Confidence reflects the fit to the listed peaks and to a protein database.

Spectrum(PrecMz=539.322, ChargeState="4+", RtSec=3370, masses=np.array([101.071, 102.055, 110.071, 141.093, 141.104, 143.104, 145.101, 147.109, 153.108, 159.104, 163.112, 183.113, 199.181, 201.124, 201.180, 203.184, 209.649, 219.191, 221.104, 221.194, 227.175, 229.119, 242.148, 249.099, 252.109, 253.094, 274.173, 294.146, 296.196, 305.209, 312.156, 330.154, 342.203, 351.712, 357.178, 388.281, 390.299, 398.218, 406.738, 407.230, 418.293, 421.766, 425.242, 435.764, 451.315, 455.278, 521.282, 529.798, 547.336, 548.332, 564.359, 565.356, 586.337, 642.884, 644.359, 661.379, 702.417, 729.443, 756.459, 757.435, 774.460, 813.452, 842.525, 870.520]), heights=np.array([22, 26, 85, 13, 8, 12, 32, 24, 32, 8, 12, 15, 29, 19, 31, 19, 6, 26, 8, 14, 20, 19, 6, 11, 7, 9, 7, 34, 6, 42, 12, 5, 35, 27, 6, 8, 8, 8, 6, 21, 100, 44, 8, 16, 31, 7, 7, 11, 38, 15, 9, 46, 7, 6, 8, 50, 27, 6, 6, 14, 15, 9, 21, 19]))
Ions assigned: nothing assigned
Best candidate: no confident match

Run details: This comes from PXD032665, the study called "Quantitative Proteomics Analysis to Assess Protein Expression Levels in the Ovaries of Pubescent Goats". Species of origin: Capra hircus. Experimental condition: strain: Anhui white goat; material: ovary; itraq mix: prepubertal and pubertal ovaries. Peptides were generated by digestion with trypsin. The mass spectrometer used for acquisition was Q Exactive HF.